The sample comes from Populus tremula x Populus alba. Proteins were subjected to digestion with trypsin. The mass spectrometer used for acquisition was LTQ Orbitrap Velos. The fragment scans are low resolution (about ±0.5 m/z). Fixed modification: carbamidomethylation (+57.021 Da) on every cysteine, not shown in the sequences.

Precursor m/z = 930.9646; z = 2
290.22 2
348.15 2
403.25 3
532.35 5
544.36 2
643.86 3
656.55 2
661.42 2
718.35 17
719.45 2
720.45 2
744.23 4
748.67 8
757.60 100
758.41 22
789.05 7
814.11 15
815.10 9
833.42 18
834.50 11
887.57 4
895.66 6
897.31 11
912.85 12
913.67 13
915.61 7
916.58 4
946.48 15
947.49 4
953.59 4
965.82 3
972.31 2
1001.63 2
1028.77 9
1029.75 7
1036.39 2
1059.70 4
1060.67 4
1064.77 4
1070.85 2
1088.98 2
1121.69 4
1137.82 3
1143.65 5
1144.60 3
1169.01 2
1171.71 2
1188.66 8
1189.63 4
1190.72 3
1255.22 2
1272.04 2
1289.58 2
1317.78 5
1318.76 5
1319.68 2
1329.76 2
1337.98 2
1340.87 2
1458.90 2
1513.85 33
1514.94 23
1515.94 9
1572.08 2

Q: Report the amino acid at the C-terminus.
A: The residue is arginine (R).

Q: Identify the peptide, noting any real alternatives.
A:
#1 AYIPVEEILDGEEIDR | high

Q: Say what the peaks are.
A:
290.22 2 y2
348.15 2 unassigned
403.25 3 y3
532.35 5 y4
544.36 2 b5
643.86 3 unassigned
656.55 2 unassigned
661.42 2 y5
718.35 17 y6
719.45 2 y6+i
720.45 2 unassigned
744.23 4 unassigned
748.67 8 unassigned
757.60 100 y13²⁺
758.41 22 unassigned
789.05 7 unassigned
814.11 15 y14²⁺
815.10 9 unassigned
833.42 18 y7
834.50 11 y7+i
887.57 4 a8
895.66 6 y15²⁺
897.31 11 unassigned
912.85 12 unassigned
913.67 13 unassigned
915.61 7 b8
916.58 4 b8+i
946.48 15 y8
947.49 4 y8+i
953.59 4 unassigned
965.82 3 unassigned
972.31 2 unassigned
1001.63 2 unassigned
1028.77 9 b9
1029.75 7 b9+i
1036.39 2 unassigned
1059.70 4 y9
1060.67 4 unassigned
1064.77 4 unassigned
1070.85 2 unassigned
1088.98 2 unassigned
1121.69 4 unassigned
1137.82 3 unassigned
1143.65 5 b10
1144.60 3 b10+i
1169.01 2 unassigned
1171.71 2 unassigned
1188.66 8 y10
1189.63 4 y10+i
1190.72 3 unassigned
1255.22 2 unassigned
1272.04 2 unassigned
1289.58 2 unassigned
1317.78 5 y11
1318.76 5 unassigned
1319.68 2 unassigned
1329.76 2 b12
1337.98 2 unassigned
1340.87 2 unassigned
1458.90 2 b13
1513.85 33 y13
1514.94 23 y13+i
1515.94 9 unassigned
1572.08 2 unassigned

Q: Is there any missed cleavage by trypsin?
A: No.